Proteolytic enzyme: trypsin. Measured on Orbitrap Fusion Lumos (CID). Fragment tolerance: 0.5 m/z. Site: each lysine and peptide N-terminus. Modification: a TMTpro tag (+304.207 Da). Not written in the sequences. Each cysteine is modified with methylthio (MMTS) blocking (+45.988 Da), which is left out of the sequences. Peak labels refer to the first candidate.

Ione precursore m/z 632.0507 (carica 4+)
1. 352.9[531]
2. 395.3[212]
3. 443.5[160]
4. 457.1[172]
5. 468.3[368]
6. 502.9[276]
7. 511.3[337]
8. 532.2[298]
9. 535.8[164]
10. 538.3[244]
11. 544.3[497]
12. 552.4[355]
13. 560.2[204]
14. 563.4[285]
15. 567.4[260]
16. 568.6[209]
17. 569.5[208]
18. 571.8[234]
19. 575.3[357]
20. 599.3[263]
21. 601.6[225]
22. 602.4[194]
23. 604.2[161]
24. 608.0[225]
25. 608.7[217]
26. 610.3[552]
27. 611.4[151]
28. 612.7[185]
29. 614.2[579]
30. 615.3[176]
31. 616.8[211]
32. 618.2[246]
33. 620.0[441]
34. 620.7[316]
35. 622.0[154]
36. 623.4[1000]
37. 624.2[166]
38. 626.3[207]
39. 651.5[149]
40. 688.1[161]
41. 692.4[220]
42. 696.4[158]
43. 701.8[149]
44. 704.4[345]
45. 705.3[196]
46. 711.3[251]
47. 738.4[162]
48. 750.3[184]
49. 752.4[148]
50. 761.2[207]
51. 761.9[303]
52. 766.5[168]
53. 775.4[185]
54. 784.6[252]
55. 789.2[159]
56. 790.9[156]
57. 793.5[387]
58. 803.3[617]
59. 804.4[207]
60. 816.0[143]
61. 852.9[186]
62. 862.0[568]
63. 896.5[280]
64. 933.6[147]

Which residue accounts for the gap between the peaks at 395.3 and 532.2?
The spacing comes out at 136.9. That corresponds to histidine (H), residue mass 137.1.

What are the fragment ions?
395.3 [y3 +YGR]; 532.2 [y4 +H]; 692.4 [y11^2]; 793.5 [y13^2 +SD]; 862.0 [y14^2 +H]; 704.4 [b3 +VYH]; 352.9 [b3^2]; 933.6 [b13^2]; 567.4 [b2 or y9^2]; 705.3 [b3 iso1]

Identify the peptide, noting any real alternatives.
* VYHVHSDSYETENQHYGR - confident, 99%

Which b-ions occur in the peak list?
b3 and b13.

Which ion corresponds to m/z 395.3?
m/z 395.3, ion y3, the last 3 residues (YGR), charge 1+.